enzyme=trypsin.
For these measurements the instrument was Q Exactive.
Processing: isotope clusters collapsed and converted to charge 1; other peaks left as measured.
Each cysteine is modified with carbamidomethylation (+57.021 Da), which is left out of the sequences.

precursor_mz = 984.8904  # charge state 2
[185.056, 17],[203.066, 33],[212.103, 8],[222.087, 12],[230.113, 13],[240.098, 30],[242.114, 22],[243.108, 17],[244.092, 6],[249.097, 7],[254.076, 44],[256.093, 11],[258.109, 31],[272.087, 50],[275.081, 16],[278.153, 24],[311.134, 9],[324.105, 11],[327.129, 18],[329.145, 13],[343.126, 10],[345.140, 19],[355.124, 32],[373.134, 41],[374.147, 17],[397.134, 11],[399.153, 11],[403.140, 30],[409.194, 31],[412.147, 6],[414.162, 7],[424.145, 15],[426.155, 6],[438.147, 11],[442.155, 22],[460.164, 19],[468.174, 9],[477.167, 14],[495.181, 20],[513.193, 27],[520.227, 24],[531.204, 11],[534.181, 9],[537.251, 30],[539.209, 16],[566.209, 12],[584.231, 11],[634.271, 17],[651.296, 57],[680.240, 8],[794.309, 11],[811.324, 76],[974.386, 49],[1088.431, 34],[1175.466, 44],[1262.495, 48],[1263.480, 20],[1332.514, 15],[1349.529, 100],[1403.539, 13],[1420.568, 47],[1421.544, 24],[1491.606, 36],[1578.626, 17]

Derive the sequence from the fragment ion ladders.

Charge 2+ and m/z 984.8904 put the neutral mass of the precursor at 1967.766 Da.

Beginning at water plus a proton (19.018), read the y ions from the C-terminus:
y2 278.153: +259.135 = a gap consistent with K + M
y3 409.194: +131.041 = M
y4 537.251: +128.057 = Q
y5 651.296: +114.045 = N
y6 811.324: +160.028 = C(+57.02)
y7 974.386: +163.062 = Y
y8 1088.431: +114.045 = N
y9 1175.466: +87.035 = S
y10 1262.495: +87.029 = S
y11 1349.529: +87.034 = S
y12 1420.568: +71.039 = A
y13 1491.606: +71.038 = A
y14 1578.626: +87.020 = S
What remains between the final y ion and the whole peptide (MH+)? 390.15 = a gap, left open

The b series is read from the N-terminus and starts from a proton (1.007):
b2 203.066: +202.059 = a gap consistent with A + M, or D + S
b? 794.309: +591.243 = a gap, left open

Joining the ladders at b 203.066 and y 1578.626: 188.09 = a gap consistent with S + T

That gives [gap 202.059][gap 188.09]SAASSSNYCNQM[gap 259.135]; these steps do not settle the rest.

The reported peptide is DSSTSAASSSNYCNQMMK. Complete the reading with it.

DS weighs 202.059, for the gap of 202.059.
ST weighs 188.080, for the gap of 188.09.
MK weighs 259.135, for the gap of 259.135.
Its calculated mass is 1967.766 Da, and the precursor gives 1967.766.

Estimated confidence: 99%
Peaks accounted for:
278.153: y2
409.194: y3
537.251: y4
651.296: y5
811.324: y6
974.386: y7
1088.431: y8
1175.466: y9
1262.495: y10
1349.529: y11
1420.568: y12
1491.606: y13
1578.626: y14
203.066: b2
794.309: b9
520.227: y4-NH3
634.271: y5-NH3
1332.514: y11-NH3
1403.539: y12-NH3
185.056: b2-H2O
272.087: b3-H2O
373.134: b4-H2O
460.164: b5-H2O
531.204: b6-H2O
212.103: SAA-H2O internal
230.113: SAA internal
243.108: NQ internal
275.081: CN internal
374.147: NQM internal
403.140: CNQ internal
438.147: NYC internal
534.181: CNQM internal